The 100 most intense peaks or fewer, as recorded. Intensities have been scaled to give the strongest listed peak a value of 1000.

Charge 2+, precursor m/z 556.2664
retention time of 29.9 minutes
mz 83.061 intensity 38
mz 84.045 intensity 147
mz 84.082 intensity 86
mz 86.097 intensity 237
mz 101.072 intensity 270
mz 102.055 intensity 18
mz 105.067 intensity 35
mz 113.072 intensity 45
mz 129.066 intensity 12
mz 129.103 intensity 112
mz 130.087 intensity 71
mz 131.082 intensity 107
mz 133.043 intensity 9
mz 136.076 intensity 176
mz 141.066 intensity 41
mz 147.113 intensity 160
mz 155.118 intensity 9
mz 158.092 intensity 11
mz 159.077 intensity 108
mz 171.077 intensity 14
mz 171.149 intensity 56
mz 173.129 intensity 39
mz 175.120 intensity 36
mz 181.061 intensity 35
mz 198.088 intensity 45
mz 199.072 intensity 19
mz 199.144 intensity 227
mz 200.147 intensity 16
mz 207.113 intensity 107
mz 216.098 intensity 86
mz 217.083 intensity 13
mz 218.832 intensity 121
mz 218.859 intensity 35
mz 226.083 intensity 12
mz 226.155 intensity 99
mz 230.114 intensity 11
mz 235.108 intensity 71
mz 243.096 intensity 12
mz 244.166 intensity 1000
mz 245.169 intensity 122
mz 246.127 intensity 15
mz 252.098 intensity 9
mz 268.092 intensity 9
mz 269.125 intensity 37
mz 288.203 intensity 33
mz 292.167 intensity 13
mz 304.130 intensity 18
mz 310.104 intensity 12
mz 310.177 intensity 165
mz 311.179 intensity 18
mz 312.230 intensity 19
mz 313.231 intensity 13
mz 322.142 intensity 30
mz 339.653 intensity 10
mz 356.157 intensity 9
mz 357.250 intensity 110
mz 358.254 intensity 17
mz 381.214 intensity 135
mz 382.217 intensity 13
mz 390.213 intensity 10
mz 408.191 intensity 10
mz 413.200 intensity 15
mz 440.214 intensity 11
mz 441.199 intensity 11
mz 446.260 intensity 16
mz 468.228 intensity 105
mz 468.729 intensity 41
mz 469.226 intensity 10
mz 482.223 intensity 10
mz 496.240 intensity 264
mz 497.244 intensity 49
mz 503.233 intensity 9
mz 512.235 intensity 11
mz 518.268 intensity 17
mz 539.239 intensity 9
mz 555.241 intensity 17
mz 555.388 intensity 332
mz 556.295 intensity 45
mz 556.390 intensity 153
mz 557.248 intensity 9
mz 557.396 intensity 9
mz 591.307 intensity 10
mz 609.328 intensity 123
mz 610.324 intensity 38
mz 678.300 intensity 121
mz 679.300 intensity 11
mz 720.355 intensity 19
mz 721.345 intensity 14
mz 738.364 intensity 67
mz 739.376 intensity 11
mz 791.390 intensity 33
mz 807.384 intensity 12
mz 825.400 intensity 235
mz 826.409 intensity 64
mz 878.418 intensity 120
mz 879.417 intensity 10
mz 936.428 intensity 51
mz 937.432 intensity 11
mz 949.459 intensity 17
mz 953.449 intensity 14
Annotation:
147.11: y1
310.18: y2
381.21: y3
496.24: y4
609.33: y5
738.36: y6
825.40: y7
413.20: y7 2+
953.45: y8
159.08: b2
129.10: y1-H2O
130.09: y1-NH3
292.17: y2-H2O
591.31: y5-H2O
720.36: y6-H2O
721.35: y6-NH3
807.38: y7-H2O
936.43: y8-NH3
468.23: y8-H2O 2+
512.24: y9-NH3 2+
141.07: b2-H2O
269.13: b3-H2O
356.16: b4-H2O
131.08: a2
84.05: immonium E-H2O
84.08: immonium K-NH3
86.10: immonium L/I
101.07: immonium Q
102.06: immonium E
136.08: immonium Y
311.18: y2 M+1
382.22: y3 M+1
468.73: y8-H2O 2+ M+1
469.23: y8-H2O 2+ M+2
497.24: y4 M+1
826.41: y7 M+1
937.43: y8-NH3 M+1
Assignment: ASQSEIDAYK
Confidence: 0.99
Close rivals: none found
PTMs: none | Chemical formula: C47H74N12O19 | Calculated monoisotopic mass: 1110.5193 Da | Matched intensity: 45% | Bond coverage: 8 of 9 | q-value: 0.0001 | Species: Drosophila melanogaster | Observed mass: 1110.518 Da
Likely also present: YASIC(cam)QSQR, charge 2, m/z 556.76; its peaks: y1 175.12, b2 235.11, b3 322.14, y3 390.21, y4 518.27, y5 678.30, y7 878.42, y8 949.46

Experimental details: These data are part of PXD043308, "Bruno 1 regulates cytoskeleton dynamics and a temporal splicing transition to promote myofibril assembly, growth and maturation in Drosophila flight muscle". The sample was sourced from Drosophila melanogaster. Experimental condition: material: flight muscle. The proteins had been digested by trypsin. Fragmentation by HCD; spectra measured on Q Exactive HF.